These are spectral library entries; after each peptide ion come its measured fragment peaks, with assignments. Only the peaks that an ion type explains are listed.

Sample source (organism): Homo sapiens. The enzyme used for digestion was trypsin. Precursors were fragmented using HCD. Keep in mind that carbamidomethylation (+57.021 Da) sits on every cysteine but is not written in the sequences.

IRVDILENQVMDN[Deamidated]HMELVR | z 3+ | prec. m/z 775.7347
1145.513 100 (y(9))
784.416 97 (y(6))
839.502 84 (b(7))
710.459 81 (b(6))
1081.607 72 (b(9))
1014.473 66 (y(8))
899.444 65 (y(7))
597.375 63 (b(5))
647.357 61 (y(5))
484.290 47 (b(4))
953.547 44 (b(8))
541.306 43 (b(9)++)
770.060 38 (p-NH3+++)
175.120 31 (y(1))
1244.588 28 (y(10))
392.712 26 (y(6)++)
387.274 23 (y(3))
516.316 23 (y(4))
243.109 22 (NQ internal)
1180.680 22 (b(10))
450.226 21 (y(7)++)
477.276 20 (b(8)++)
226.083 20 (EN-H2O internal)
573.260 18 (y(9)++)
253.168 18 (b(2)-NH3)
769.728 17 (p-H2O+++)
507.740 14 (y(8)++)
1426.744 13 (b(12))
1152.673 13 (a(10))
839.914 12 (b(14)++)
244.094 11 (EN internal)
441.219 11 (y(7)-H2O++)
110.072 11 (H immonium)
590.843 10 (b(10)++)
811.508 10 (a(7))
1127.498 10 (y(9)-H2O)
270.194 9 (b(2))
274.188 9 (y(2))
420.253 9 (b(7)++)
564.255 8 (y(9)-H2O++)
1064.582 8 (b(9)-NH3)
243.134 7 (LE internal)
881.435 7 (y(7)-H2O)
532.797 7 (b(9)-NH3++)
1541.773 6 (b(13))
How sure: 99%